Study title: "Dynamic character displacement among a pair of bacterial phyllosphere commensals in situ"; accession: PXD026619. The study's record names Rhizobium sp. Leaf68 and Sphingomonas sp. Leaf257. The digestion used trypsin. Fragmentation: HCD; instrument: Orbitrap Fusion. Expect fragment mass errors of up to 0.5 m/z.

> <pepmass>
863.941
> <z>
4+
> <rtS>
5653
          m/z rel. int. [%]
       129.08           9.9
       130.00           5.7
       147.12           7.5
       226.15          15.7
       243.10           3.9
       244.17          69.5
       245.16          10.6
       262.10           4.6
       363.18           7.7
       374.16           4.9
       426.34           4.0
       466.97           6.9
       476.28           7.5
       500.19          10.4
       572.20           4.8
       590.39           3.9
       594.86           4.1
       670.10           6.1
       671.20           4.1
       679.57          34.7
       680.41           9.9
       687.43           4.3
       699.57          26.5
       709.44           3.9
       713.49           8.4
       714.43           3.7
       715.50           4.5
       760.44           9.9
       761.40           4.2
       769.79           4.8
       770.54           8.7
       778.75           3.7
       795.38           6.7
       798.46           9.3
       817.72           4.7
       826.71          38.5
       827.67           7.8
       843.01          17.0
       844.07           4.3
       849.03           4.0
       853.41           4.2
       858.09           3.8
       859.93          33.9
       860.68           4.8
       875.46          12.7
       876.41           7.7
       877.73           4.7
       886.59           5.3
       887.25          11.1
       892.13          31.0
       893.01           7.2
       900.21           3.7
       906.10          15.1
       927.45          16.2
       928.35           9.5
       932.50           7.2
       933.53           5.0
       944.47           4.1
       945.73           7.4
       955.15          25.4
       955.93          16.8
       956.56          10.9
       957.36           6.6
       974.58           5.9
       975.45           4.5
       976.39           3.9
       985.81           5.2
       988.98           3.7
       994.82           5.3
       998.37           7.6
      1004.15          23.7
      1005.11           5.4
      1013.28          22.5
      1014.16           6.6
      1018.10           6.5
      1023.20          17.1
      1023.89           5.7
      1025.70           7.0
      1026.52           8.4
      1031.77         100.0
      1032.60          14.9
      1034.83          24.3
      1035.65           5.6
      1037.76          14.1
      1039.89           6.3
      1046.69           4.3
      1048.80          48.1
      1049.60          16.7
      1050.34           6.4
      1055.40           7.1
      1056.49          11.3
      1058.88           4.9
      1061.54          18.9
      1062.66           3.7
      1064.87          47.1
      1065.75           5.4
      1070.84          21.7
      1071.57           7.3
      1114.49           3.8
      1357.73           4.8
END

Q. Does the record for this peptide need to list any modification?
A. Nope.

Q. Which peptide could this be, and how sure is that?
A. {"LRDDVVNDGGIRDLLMQNAPQAEHGFFTVPK": 0.99}

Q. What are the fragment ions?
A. 129.08 is y1-H2O, 147.12 is y1, 226.15 is y2-H2O, 244.17 is y2, 426.34 is y4-H2O, 500.19 is b4, 679.57 is y12++, 699.57 is b19+++, 713.49 is b13++, 798.46 is b22+++, 826.71 is b15++, 843.01 is y23+++, 892.13 is b16++, 906.10 is b25+++, 927.45 is b8, 928.35 is b8 isotope, 932.50 is y8, 933.53 is y8 isotope, 955.15 is b26+++, 1004.15 is b18-H2O++ or b27+++, 1013.28 is b18++, 1037.76 is b28+++, 1048.80 is b19++, 1061.54 is y9, 1062.66 is y9 isotope, 1070.84 is b29+++, 1357.73 is y12

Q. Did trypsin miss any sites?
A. Cleavage did not occur after R2 and R12; the total is 2.

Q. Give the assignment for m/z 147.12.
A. That peak, m/z 147.12, is y1: the last residue (K), charge 1+.

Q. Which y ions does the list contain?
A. y1, y2, y8, y9, y12 and y23.

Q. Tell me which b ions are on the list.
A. b4, b8, b13, b15, b16, b18, b19, b22, b25, b26, b28 and b29.